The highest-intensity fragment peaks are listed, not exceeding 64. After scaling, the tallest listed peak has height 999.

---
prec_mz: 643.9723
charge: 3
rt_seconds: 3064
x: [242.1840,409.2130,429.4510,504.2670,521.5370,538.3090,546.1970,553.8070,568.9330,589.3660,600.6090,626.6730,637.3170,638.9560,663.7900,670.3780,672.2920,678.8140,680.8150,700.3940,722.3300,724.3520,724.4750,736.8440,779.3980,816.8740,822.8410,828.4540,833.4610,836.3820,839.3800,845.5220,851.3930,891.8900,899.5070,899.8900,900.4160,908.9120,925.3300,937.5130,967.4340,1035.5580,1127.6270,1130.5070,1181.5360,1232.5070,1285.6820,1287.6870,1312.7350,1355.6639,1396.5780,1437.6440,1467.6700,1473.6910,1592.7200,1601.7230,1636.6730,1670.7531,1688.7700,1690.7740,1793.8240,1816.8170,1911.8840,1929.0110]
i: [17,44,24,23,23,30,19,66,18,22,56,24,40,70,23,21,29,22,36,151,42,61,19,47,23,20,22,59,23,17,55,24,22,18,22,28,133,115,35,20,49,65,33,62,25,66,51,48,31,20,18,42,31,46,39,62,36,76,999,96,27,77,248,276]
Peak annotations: {"y3 +DFK": 409.2130, "y5 +VE": 637.3170, "y6 +S": 724.3520, "y7 +D": 839.3800, "y8 +Q": 967.4340, "y12++": 736.8440, "y13 +E": 1601.7230, "y14 +S": 1688.7700, "y15 +Q": 1816.8170, "y15++": 908.9120, "y14-H2O": 1670.7531, "y14-NH3++": 836.3820, "y15-NH3++": 900.4160, "LK internal": 242.1840}
ID: LQSELKTM[Dioxidation]QDSVEDFK (90%)
Modified residues: dioxidation on M8 | Formula: C81H132N20O32S | Theoretical neutral mass: 1928.9037 Da | Precursor error: -4.5 ppm | Intensity explained: 44% | Bonds covered: 9 of 15 | Organism: Homo sapiens | Neutral mass: 1928.895 Da | Residues whose order the peaks leave open: L5-M8, V12-E13, D14-K16

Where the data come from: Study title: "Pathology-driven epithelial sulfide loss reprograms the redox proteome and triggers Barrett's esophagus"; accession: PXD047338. The sample was obtained from Homo sapiens. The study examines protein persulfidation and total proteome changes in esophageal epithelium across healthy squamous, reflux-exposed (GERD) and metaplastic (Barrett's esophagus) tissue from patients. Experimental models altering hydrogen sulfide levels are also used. Conditions of this sample: material: esophageal biopsy. Protease used: trypsin. Acquisition was done on timsTOF Pro 2.